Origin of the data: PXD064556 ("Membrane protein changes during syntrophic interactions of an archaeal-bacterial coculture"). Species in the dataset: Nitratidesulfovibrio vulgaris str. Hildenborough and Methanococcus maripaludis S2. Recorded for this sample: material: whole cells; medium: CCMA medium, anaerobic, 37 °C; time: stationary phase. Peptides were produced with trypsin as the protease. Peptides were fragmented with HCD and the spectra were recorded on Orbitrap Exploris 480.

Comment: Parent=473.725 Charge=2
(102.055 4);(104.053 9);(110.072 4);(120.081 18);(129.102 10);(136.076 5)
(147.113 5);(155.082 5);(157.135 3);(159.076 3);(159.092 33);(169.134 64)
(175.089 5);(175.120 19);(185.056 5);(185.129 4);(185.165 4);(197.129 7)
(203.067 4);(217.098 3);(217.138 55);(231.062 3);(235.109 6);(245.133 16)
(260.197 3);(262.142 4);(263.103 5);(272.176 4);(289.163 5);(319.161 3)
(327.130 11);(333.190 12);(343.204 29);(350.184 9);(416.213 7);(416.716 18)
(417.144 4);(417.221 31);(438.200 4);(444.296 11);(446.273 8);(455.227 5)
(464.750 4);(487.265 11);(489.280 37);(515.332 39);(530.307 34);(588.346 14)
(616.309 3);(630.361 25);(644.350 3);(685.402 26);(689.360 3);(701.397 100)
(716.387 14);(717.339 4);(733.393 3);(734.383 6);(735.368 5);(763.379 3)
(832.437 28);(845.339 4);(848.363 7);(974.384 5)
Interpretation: DDWIQNR, 99%
Mods: none
Elemental formula: C40H59N13O14
Monoisotopic mass: 945.4304 Da
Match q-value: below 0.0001
Protein match: Tungsten containing formylmethanofuran dehydrogenase, subunit A (fwdA, Q6LXU8)
Protein's organism: Methanococcus maripaludis
Residues the ladder does not order: none
Matched peaks: {"159.092": "imm W", "175.120": "y1", "203.067": "a2", "231.062": "b2", "289.163": "y2", "350.184": "y5-NH3++", "416.213": "y6++", "417.144": "b3", "417.221": "y3", "530.307": "y4", "716.387": "y5"}
Probable second peptide in the scan: LMADAGIVR/2 at m/z 473.27, with b2 245.133, y4 444.296, y5 515.332, y6 630.361, y7 701.397, y8 832.437